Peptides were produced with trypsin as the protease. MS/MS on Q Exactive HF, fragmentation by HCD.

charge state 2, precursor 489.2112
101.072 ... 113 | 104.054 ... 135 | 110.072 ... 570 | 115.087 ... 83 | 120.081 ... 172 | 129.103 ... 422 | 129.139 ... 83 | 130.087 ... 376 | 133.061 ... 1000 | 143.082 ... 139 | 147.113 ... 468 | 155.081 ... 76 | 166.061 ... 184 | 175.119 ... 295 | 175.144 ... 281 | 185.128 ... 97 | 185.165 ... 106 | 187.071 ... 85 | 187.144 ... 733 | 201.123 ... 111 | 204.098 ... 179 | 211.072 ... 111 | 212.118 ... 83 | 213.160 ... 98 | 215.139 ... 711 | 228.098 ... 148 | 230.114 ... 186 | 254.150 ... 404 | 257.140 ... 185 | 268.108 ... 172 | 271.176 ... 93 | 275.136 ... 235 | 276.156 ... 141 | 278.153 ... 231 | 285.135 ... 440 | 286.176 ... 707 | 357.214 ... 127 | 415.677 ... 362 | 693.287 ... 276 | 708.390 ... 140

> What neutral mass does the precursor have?
It is 976.408 Da, since (m/z − 1.00728) × 2 gives that value.

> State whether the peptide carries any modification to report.
No.

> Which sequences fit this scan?
FHNGDEMK
Probability correct: 0.99

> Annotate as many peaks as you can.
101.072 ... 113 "none" | 104.054 ... 135 "immonium M" | 110.072 ... 570 "immonium H" | 115.087 ... 83 "none" | 120.081 ... 172 "immonium F" | 129.103 ... 422 "y1-H2O" | 129.139 ... 83 "none" | 130.087 ... 376 "y1-NH3" | 133.061 ... 1000 "none" | 143.082 ... 139 "none" | 147.113 ... 468 "y1" | 155.081 ... 76 "none" | 166.061 ... 184 "none" | 175.119 ... 295 "none" | 175.144 ... 281 "none" | 185.128 ... 97 "none" | 185.165 ... 106 "none" | 187.071 ... 85 "none" | 187.144 ... 733 "none" | 201.123 ... 111 "none" | 204.098 ... 179 "none" | 211.072 ... 111 "none" | 212.118 ... 83 "none" | 213.160 ... 98 "none" | 215.139 ... 711 "none" | 228.098 ... 148 "none" | 230.114 ... 186 "none" | 254.150 ... 404 "none" | 257.140 ... 185 "a2" | 268.108 ... 172 "none" | 271.176 ... 93 "none" | 275.136 ... 235 "none" | 276.156 ... 141 "none" | 278.153 ... 231 "y2" | 285.135 ... 440 "b2" | 286.176 ... 707 "none" | 357.214 ... 127 "none" | 415.677 ... 362 "y7++" | 693.287 ... 276 "y6" | 708.390 ... 140 "none"

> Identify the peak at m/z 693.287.
Identity of m/z 693.287: y6 - the last 6 residues (NGDEMK), charge 1+.

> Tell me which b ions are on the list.
b2.

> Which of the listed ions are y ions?
y1, y2, y6 and y7.

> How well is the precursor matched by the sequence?
theoretical_mz=489.2109; error=+0.6 ppm.